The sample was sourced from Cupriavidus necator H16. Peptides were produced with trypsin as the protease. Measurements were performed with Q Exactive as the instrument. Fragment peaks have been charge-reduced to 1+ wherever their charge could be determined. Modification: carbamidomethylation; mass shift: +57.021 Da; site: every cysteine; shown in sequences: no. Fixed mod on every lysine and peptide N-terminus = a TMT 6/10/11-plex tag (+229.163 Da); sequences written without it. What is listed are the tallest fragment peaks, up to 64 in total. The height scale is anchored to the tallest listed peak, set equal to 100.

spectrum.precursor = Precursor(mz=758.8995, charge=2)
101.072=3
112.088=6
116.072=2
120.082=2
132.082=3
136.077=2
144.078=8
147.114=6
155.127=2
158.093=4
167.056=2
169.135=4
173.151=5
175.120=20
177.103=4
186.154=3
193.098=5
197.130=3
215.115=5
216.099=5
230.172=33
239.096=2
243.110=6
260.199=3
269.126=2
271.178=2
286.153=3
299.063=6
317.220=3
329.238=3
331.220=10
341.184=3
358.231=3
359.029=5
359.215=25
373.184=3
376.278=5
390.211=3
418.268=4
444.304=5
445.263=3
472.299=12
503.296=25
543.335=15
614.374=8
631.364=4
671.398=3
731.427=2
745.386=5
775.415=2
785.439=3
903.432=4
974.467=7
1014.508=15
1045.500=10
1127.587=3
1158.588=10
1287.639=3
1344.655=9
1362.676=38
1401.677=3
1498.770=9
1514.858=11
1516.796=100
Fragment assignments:
* 175.120 = y1 +R
* 390.211 = y3 +SQ
* 503.296 = y4 +L
* 903.432 = y8
* 974.467 = y9 +A
* 1045.500 = y10 +A
* 1158.588 = y11 +I
* 359.215 = b1 +E
* 472.299 = b2 +I
* 543.335 = b3 +A
* 614.374 = b4 +A
* 671.398 = b5 +G
* 785.439 = b6 +N
* 1014.508 = b8 +ND
* 1127.587 = b9 +L
* 158.093 = y1-NH3
* 286.153 = y2-NH3
* 373.184 = y3-NH3
* 331.220 = a1
* 444.304 = a2
* 1516.796 = precursor
* 243.110 = int AGN
* 101.072 = imm Q
* 112.088 = imm R-NH3
* 230.172 = intact tag
Best hit: EIAAGNNDLSQR (prob. 0.99)
Modifications: only the fixed ones
Molecular formula: C59[13C]4H106N19[15N]O23
Monoisotopic mass: 1515.7844 Da
Precursor error: +0.0 ppm
Backbone bonds with an ion: 9 of 11
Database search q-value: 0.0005
Taxon: Cupriavidus necator
Measured neutral mass: 1515.784 Da
Order not shown by the fragments: N7-D8, S10-Q11